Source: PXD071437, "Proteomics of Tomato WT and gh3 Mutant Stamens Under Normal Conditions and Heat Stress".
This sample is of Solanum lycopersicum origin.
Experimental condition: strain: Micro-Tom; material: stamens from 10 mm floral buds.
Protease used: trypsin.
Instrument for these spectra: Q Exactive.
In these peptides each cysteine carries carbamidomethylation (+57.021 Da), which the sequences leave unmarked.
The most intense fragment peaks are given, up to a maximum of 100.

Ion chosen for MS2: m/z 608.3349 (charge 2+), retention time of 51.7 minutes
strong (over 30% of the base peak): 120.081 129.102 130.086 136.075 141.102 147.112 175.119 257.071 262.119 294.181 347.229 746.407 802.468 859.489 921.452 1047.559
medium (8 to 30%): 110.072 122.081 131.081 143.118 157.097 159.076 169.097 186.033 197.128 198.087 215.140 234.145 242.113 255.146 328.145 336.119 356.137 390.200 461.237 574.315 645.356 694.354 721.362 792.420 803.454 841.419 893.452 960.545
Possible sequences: {"APSTLTALANEK": "99%"}
Mods: none
Chemical formula: C52H90N14O19
Calculated monoisotopic mass: 1214.6507 Da
Share of listed intensity explained: 41%
From protein: Flavanone 3-dioxygenase (F3H, A0A3Q7F6V7)
Location: 2-13
Taxon: Solanum lycopersicum
Measured neutral mass: 1214.655 Da
Order not fixed by the main ion series: A1-P2, N10-E11
Peaks accounted for: 129.102 = y1-18; 130.086 = y1-17; 141.102 = a2; 147.112 = y1; 169.097 = b2; 390.200 = y3; 461.237 = y4; 574.315 = y5; 645.356 = y6; 746.407 = y7; 859.489 = y8; 960.545 = y9; 1047.559 = y10